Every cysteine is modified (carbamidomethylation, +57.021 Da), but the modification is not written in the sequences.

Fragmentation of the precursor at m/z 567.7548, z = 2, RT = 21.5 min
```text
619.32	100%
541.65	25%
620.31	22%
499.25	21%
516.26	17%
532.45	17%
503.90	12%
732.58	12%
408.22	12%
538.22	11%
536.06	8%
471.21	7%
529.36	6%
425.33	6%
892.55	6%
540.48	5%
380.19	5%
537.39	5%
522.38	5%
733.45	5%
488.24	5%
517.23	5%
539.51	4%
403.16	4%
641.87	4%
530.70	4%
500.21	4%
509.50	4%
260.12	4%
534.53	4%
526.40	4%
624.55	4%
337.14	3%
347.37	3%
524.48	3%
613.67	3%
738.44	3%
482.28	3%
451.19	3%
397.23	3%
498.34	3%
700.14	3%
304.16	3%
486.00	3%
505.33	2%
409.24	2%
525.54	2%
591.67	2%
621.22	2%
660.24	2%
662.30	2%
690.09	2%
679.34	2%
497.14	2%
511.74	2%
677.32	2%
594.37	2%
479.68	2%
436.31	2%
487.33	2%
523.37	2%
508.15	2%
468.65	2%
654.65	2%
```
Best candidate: AGNCLPAM[+15.9949]ER - 99%
Mods: oxidation on M8; Precursor mass error: -0.6 ppm; Share of listed intensity explained: 56%; Measured neutral mass: 1133.495 Da; Order taken from the database: E9-R10
Marked peaks: y2 at 304.16; b4 at 403.16; y3 at 451.19; b5-H2O at 498.34; b5-NH3 at 499.25; b5-NH3 isotope at 500.21; y8++ at 503.90; y4-NH3 at 505.33; b5 at 516.26; b5 isotope at 517.23; y4 at 522.38; y4 isotope at 523.37; y9++ at 532.45; y5 at 619.32; y5 isotope at 620.31; y6 at 732.58; y6 isotope at 733.45; y7 at 892.55

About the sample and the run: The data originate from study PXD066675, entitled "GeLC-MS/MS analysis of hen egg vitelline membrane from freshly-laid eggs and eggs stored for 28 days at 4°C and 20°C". Sample organism: Gallus gallus. The sample: strain: Lohmann Tradition laying hens; material: egg vitelline membrane; time: 0 days (freshly laid); treatment: none (freshly laid). Cleavage enzyme: trypsin. Instrument for these spectra: LTQ Orbitrap Velos. Expect fragment mass errors of up to 0.5 m/z.